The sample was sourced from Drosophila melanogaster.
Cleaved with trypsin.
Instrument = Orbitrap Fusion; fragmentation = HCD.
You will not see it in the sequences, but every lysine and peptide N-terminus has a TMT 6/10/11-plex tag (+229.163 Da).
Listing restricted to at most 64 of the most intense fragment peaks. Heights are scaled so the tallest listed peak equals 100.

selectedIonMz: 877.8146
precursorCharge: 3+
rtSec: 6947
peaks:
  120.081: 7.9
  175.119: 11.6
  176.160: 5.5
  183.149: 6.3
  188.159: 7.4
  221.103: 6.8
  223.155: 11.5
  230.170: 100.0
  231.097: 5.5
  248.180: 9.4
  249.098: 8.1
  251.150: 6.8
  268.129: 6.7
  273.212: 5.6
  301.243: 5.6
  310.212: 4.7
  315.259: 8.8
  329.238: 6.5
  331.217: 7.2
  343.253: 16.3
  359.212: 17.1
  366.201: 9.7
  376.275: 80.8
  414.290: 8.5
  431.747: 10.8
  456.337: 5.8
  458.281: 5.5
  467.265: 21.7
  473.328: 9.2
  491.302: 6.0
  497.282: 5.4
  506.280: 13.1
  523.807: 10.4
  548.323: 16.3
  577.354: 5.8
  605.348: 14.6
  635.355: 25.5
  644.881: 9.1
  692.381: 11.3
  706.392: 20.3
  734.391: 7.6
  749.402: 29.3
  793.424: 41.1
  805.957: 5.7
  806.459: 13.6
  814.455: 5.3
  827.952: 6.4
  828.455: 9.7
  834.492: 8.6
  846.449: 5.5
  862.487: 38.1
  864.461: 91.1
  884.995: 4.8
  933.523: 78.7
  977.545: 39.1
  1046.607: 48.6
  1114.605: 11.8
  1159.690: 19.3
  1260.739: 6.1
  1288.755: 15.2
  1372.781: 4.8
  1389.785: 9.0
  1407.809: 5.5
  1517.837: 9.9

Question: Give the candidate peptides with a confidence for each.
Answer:
1) EFVSGLALLTEQHIASASGDK [very high]

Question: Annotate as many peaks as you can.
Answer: [(120.08, "immonium F"), (223.16, "int(HI-CO)"), (230.17, "tag ion"), (231.10, "int(TE)"), (251.15, "int(HI)"), (331.22, "a1+"), (359.21, "b1+"), (376.28, "y1+"), (491.30, "y2+"), (506.28, "b2+"), (548.32, "y3+"), (577.35, "a3+"), (605.35, "b3+"), (635.36, "y4+"), (692.38, "b4+"), (706.39, "y5+"), (749.40, "b5+"), (793.42, "y6+"), (827.95, "b13++"), (828.46, "b13++ isotope"), (834.49, "a6+"), (846.45, "y7-H2O+"), (862.49, "b6+"), (864.46, "y7+"), (933.52, "b7+"), (977.55, "y8+"), (1046.61, "b8+"), (1114.61, "y9+"), (1159.69, "b9+"), (1260.74, "b10+"), (1389.79, "b11+"), (1517.84, "b12+")]

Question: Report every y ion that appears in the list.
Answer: y1, y2, y3, y4, y5, y6, y7, y8 and y9.

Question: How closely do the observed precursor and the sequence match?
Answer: Calculated m/z 877.8180 implies an error of -3.9 ppm.

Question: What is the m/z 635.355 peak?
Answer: Peak at m/z 635.355, assigned y4+: the last 4 residues (SGDK), charge 1+.